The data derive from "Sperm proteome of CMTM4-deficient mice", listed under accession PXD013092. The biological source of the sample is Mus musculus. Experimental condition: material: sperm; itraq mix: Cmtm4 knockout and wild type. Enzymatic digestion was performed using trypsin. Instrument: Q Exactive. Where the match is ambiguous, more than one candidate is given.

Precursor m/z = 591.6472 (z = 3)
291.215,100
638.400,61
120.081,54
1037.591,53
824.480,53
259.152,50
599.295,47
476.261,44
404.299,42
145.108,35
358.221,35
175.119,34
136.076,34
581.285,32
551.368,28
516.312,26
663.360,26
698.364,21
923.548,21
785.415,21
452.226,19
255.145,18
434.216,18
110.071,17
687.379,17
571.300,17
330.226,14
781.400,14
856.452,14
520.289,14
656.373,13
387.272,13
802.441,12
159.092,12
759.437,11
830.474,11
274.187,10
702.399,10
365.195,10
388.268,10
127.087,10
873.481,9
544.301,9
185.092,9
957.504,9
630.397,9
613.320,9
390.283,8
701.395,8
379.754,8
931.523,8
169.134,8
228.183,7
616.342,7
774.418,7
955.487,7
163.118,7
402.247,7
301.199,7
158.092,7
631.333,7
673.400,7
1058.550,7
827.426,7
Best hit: [iTRAQ4plex]-GYSFVTTAER[Deamidated]EIVR, 0.90
Modified residues: an iTRAQ 4-plex tag on the N-terminus and citrullination on R10
Monoisotopic mass: 1771.9226 Da
Precursor error: -1.6 ppm
Share of listed intensity explained: 38%
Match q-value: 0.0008
Observed mass: 1771.920 Da
Order not shown by the fragments: G1-Y2
Peak annotations: 120.081 (immonium F) | 599.295 (b4) | 145.108 (intact tag) | 175.119 (y1) | 136.076 (immonium Y) | 581.285 (b4-H2O) | 516.312 (y4) | 698.364 (b5) | 785.415 (y6-NH3) | 452.226 (b3) | 434.216 (b3-H2O) | 571.300 (a4) | 781.400 (b6-H2O) | 856.452 (y7-NH3) | 656.373 (y5-NH3) | 387.272 (y3) | 802.441 (y6) | 274.187 (y2) | 365.195 (b2) | 873.481 (y7) | 957.504 (y8-NH3) | 158.092 (y1-NH3) | 673.400 (y5) | 1058.550 (y9-NH3)